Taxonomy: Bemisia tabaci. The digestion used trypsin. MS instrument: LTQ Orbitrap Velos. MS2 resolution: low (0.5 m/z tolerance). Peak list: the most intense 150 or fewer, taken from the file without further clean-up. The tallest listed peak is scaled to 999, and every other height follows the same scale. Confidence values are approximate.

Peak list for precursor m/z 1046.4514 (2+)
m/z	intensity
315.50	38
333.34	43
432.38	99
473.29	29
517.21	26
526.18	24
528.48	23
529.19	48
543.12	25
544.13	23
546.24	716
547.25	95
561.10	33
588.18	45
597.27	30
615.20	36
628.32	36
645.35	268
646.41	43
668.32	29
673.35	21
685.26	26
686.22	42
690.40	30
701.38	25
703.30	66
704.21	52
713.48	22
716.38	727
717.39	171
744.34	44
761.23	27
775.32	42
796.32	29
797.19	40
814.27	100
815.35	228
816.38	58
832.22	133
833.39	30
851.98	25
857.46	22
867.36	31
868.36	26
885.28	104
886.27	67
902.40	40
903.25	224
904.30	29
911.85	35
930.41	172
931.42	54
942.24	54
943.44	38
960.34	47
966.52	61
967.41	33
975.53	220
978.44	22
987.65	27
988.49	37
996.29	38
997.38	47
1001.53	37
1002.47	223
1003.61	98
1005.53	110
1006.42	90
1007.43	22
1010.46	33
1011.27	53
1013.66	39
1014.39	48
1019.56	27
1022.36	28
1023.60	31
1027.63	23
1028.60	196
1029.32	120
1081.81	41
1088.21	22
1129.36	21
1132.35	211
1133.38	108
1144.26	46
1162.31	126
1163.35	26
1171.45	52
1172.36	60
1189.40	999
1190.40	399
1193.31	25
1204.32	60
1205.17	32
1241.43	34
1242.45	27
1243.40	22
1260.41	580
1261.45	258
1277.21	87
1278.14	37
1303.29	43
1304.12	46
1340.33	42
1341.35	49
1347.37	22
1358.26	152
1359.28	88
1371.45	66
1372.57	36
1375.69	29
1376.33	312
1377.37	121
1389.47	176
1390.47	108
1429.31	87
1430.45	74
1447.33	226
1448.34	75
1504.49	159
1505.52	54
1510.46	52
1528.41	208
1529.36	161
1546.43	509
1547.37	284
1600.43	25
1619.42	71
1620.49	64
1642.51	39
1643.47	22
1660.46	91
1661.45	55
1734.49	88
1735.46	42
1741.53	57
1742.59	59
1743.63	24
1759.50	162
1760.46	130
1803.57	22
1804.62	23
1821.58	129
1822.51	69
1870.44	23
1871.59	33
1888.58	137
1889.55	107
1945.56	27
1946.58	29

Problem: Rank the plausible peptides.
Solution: AAQSDDDEAGSDDVAVNVEGK
Confidence: almost certain

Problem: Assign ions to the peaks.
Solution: y12 at 1189.40, y7 at 716.38, y5 at 546.24, y13 at 1260.41, b16 at 1546.43, y12 M+1 at 1190.40, b14 at 1376.33, b16 M+1 at 1547.37, y6 at 645.35, y13 M+1 at 1261.45, y8 at 815.35, b15 at 1447.33, b9 at 903.25, y19++ at 975.53, y11 at 1132.35, b16-H2O at 1528.41, y14 at 1389.47, y9 at 930.41, y7 M+1 at 717.39, b18 at 1759.50, b16-H2O M+1 at 1529.36, y15 at 1504.49, b14-H2O at 1358.26, b19 at 1888.58, b8 at 832.22, b18 M+1 at 1760.46, y18 at 1821.58, b12 at 1162.31, b14 M+1 at 1377.37, y14 M+1 at 1390.47, y11 M+1 at 1133.38, b19 M+1 at 1889.55, b9-H2O at 885.28, b8-H2O at 814.27, y5 M+1 at 547.25, b17 at 1660.46, y17 at 1734.49, b15-H2O at 1429.31, b13 at 1277.21, b15 M+1 at 1448.34, y18 M+1 at 1822.51, y14-H2O at 1371.45, y12-NH3 at 1172.36, y8 M+1 at 816.38, b18-H2O at 1741.53, b17 M+1 at 1661.45, y15 M+1 at 1505.52, b10-H2O at 942.24, y9 M+1 at 931.42, y12-H2O at 1171.45, y5-NH3 at 529.19, b10 at 960.34, b12-H2O at 1144.26, b6 at 588.18, y6 M+1 at 646.41, y17 M+1 at 1735.46, b17-H2O at 1642.51, b13 M+1 at 1278.14, y14-H2O M+1 at 1372.57, b19-NH3 at 1871.59, b8 M+1 at 833.39, b20 M+1 at 1946.58, b9 M+1 at 904.30, b20 at 1945.56, b12 M+1 at 1163.35, y18-H2O at 1803.57

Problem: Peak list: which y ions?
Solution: y5, y6, y7, y8, y9, y11, y12, y13, y14, y15, y17, y18 and y19.

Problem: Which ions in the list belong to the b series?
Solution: b6, b8, b9, b10, b12, b13, b14, b15, b16, b17, b18, b19 and b20.

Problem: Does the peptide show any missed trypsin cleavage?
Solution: There are none.